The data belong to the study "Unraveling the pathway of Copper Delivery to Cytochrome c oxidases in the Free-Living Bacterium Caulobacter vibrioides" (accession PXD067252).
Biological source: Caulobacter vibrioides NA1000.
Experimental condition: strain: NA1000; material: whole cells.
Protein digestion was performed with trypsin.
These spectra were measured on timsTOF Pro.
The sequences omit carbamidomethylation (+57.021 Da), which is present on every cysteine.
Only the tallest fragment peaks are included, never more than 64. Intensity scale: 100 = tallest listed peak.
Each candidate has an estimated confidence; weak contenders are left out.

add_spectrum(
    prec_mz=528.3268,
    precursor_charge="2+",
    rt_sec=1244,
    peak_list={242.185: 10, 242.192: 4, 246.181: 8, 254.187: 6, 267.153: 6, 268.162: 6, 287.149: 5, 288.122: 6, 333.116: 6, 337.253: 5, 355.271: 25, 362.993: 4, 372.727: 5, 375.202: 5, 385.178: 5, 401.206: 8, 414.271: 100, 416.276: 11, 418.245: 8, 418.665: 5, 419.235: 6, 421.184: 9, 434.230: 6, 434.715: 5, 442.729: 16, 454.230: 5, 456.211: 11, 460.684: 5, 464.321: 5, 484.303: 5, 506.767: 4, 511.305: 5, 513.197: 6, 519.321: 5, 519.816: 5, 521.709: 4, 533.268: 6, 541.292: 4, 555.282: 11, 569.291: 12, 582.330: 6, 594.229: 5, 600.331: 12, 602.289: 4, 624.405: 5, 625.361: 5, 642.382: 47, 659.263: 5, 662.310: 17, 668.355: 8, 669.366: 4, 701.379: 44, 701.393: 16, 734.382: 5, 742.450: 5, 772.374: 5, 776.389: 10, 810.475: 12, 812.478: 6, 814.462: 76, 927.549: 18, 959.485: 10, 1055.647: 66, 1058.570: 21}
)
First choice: KIITADPAVK
Assignment confidence: secure, 99%
Competing matches: nothing close
Formula: C48H86N12O14 | Calculated mass: 1054.6386 Da | Error: +0.4 ppm | Share of listed intensity explained: 58% | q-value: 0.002 | Organism: Caulobacter vibrioides | Precursor neutral mass: 1054.639 Da
Annotation: 242.19 (b2), 246.18 (y2), 337.25 (b3-H2O), 355.27 (b3), 401.21 (int. ITAD), 414.27 (y4), 519.32 (prec-H2O 2+), 519.82 (prec-NH3 2+), 582.33 (y6-H2O), 600.33 (y6), 625.36 (b6-NH3), 642.38 (b6), 701.38 (y7), 810.48 (b8), 814.46 (y8), 927.55 (y9), 1055.65 (prec)